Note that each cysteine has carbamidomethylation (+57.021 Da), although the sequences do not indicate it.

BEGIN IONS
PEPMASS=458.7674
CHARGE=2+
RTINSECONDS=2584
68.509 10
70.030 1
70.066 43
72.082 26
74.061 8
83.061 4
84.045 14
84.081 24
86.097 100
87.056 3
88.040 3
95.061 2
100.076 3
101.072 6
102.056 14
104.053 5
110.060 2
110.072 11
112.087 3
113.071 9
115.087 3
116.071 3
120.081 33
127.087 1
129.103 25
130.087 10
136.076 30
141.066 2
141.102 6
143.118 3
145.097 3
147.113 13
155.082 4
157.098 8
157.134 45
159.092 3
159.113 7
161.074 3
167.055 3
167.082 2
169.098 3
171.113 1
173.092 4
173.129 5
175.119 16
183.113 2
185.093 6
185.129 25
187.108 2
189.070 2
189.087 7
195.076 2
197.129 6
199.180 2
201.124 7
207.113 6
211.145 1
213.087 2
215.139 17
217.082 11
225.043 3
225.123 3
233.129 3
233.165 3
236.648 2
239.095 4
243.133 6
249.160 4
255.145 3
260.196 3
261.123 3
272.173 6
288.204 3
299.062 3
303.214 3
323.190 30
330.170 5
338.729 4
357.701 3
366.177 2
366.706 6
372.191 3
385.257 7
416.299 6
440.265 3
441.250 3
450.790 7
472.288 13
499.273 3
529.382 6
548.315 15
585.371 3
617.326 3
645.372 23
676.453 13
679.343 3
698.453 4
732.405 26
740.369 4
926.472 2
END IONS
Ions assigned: Imm-L/I (86.097) | a2 (157.134) | Imm-P (70.066) | y5^2+ (323.190) | Imm-Y (136.076) | y6 (732.405) | b2 (185.129) | y1 (175.119) | y4 (548.315) | SP-28 internal (157.098) | IS internal (201.124) | y3 (385.257) | y2 (272.173) | y6^2+ (366.706) | SP internal (185.093) | IS-28 internal (173.129) | y2-17 (255.145) | Imm-R-17 (112.087) | PY-28 internal (233.129) | y6-18^2+ (357.701) | PY internal (261.123) | SP-18 internal (167.082) | IS-18 internal (183.113) | LP internal (211.145)
Call: AISPYLPR (prob. 99%)
Mods: none
Chemical formula: C43H69N11O11
Error: +2.7 ppm
Matched intensity: 45%
Bond coverage: 6 of 7

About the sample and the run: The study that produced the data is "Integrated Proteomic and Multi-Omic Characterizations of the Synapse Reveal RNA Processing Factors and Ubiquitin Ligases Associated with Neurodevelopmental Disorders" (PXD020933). Species listed for the study: Homo sapiens and Mus musculus. Conditions of this sample: strain: hiPSC-derived induced neurons; material: induced neurons; time: 3 weeks; extract: postsynaptic density fraction. Protein cleavage by trypsin. Acquired on Q Exactive with HCD.